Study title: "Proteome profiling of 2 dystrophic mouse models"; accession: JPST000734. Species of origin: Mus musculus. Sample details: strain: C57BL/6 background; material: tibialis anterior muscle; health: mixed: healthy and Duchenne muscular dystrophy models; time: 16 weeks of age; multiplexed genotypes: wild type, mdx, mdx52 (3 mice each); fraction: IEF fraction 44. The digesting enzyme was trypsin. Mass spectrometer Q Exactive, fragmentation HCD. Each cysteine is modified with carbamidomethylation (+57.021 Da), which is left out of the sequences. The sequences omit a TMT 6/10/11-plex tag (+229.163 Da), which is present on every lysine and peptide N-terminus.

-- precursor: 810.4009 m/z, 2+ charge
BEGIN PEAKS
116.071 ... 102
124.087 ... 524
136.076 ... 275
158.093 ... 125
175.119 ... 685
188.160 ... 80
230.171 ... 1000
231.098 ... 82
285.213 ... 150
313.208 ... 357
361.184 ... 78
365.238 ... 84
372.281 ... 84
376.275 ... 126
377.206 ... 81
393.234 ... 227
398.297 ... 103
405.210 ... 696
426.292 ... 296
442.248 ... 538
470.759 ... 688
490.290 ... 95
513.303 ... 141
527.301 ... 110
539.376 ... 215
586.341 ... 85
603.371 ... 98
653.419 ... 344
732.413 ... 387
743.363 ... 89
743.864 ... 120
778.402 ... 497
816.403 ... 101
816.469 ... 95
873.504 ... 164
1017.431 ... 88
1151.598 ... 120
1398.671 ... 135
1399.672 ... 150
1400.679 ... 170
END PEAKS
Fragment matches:
* 175.119 = y1+
* 405.210 = y3+
* 1017.431 = y8+
* 377.206 = b1+
* 490.290 = b2+
* 603.371 = b3+
* 158.093 = y1-NH3+
* 426.292 = b2-CH4SO+
* 539.376 = b3-CH4SO+
* 653.419 = b4-CH4SO+
* 873.504 = b6-CH4SO+
* 1151.598 = b8-CH4SO+
* 778.402 = p-CH4SO++
* 136.076 = imm Y
* 230.171 = whole tag
Possible identities:
- M(+15.99)LLNYGYDTER (confident)
Modifications: oxidation on M1; Elemental formula: C68[13C]4H111N16[15N]O23S; Cleavages seen: 5 of 10; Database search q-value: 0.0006; Protein match: Ankyrin repeat and SOCS box protein 14 (Asb14, Q8C6Y6); Position in protein: 439-449; Neutral mass: 1618.787 Da; Order taken from the database: N4-D8, T9-E10